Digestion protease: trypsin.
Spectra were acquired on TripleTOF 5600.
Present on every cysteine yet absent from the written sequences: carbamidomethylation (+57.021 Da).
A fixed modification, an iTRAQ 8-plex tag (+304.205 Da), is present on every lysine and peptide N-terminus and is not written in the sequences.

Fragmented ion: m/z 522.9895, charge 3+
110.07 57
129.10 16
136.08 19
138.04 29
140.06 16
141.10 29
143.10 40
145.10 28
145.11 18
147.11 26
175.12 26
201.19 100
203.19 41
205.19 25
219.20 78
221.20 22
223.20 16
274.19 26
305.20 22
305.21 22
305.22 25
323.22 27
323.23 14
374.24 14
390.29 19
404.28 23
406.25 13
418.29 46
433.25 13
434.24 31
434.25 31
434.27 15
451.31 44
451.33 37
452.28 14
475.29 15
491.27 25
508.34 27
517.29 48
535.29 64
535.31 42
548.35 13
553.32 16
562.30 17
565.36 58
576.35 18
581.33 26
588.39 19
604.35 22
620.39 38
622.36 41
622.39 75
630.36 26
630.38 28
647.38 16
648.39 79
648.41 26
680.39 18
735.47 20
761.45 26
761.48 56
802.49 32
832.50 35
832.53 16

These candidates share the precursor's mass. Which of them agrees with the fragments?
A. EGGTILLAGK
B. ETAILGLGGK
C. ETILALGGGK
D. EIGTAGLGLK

Candidate C, ETILALGGGK. The number of matched b and y ions is 4 for A, 7 for B, 10 for C and 3 for D.

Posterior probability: 99%
Marked peaks: 451.31 -> y_1 +K | 508.34 -> y_2 +G | 565.36 -> y_3 +G | 622.39 -> y_4 +G | 735.47 -> y_5 +L | 434.25 -> b_1 +E | 535.29 -> b_2 +T | 648.39 -> b_3 +I | 761.48 -> b_4 +L | 832.50 -> b_5 +A | 517.29 -> b_2-H2O | 630.38 -> b_3-H2O | 620.39 -> a_3